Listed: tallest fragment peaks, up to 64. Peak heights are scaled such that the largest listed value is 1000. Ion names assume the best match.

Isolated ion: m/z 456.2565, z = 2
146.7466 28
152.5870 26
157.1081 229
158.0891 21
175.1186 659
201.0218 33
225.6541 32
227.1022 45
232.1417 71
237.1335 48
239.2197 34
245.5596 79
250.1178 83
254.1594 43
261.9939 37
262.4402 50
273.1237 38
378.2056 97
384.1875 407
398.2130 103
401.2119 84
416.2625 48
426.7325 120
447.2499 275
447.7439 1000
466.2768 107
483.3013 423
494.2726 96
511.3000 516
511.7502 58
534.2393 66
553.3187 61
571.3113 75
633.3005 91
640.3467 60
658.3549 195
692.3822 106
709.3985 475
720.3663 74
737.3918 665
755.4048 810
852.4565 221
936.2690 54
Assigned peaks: {"157.1081": "y1-18", "175.1186": "y1", "227.1022": "int. EP", "254.1594": "y2-18", "378.2056": "y6^2", "384.1875": "y3-17", "401.2119": "y3", "447.2499": "prec-18^2", "447.7439": "prec-17^2", "483.3013": "a4", "494.2726": "b4-17", "511.3000": "b4", "640.3467": "b5", "709.3985": "a6", "720.3663": "b6-17", "737.3918": "b6", "755.4048": "y6"}
Leading candidate: RKEPEPR [35%]; else RKPEEPR [15%]
The peaks leave doubt about the order of one residue pair.

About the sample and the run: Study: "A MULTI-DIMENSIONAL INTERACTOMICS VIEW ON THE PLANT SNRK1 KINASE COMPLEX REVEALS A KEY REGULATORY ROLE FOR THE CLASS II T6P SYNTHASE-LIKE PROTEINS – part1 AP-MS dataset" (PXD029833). Sample from Arabidopsis thaliana. The protease here was trypsin.